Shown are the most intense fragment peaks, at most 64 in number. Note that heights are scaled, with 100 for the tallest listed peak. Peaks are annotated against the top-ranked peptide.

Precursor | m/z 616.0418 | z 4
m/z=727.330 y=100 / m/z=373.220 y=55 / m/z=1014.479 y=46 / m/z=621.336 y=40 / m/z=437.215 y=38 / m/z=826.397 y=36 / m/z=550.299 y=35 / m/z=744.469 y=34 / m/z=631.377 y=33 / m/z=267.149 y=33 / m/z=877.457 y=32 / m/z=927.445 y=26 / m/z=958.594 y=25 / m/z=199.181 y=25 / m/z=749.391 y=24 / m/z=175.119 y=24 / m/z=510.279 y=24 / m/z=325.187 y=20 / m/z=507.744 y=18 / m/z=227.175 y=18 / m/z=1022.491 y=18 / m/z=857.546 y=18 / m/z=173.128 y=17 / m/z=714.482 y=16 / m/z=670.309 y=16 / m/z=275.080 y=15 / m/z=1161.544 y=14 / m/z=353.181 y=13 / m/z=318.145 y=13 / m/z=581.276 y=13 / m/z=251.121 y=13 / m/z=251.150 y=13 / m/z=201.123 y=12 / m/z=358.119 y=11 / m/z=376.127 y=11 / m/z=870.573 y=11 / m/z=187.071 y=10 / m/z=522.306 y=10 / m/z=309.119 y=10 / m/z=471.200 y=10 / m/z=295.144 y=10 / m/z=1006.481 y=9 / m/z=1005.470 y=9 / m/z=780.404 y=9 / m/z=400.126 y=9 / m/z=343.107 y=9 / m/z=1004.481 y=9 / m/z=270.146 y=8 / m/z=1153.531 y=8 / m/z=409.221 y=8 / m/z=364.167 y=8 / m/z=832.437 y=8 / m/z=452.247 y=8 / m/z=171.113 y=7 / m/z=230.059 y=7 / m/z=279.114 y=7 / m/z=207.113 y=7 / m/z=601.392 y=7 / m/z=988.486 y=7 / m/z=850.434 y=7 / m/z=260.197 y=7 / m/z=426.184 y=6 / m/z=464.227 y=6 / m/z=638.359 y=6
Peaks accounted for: y_1 +R (175.119); y_3 +PT (373.220); y_4 +H (510.279); y_5 +C(+57.02) (670.309); y_6 +G (727.330); y_6²⁺ (364.167); y_7 +V (826.397); y_8 +T (927.445); y_8²⁺ (464.227); y_9 +S (1014.479); y_9²⁺ (507.744); y_10 +F (1161.544); y_10²⁺ (581.276); b_2 +DA (187.071); b_4 +LH (437.215); b_5 +L (550.299); b_6 +A (621.336); b_7 +Q (749.391); b_8 +T (850.434); b_10 +N(+0.98)G (1022.491); b_11 +M (1153.531); b_8-H2O (832.437); b_10-H2O (1004.481); b_10-NH3 (1005.470); a_4 (409.221); a_5 (522.306); internal-TV-CO (173.128); internal-TV (201.123); internal-MF-CO (251.121); internal-LH (251.150); internal-FF-CO (267.149); internal-MF (279.114); internal-FF (295.144); internal-MFF (426.184); b_10-NH3 M+1 (1006.481)
Peptide call: DALHLAQTN(+0.98)GMFFSTVGC(+57.02)HPTR 99%
PTMs: deamidation on N9 and carbamidomethylation on C18 | Calculated mass: 2460.1314 Da | Protein: Deoxyribonuclease TATDN1 (TATDN1, Q6P1N9) | Precursor neutral mass: 2460.138 Da | Residues whose order the peaks leave open: D1-A2, L3-H4, N9-G10, P20-T21

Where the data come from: Biological source: Homo sapiens. Experimental condition: material: cell line; strain: JHOS4. Peptides were produced with trypsin as the protease. Spectra were acquired by HCD fragmentation.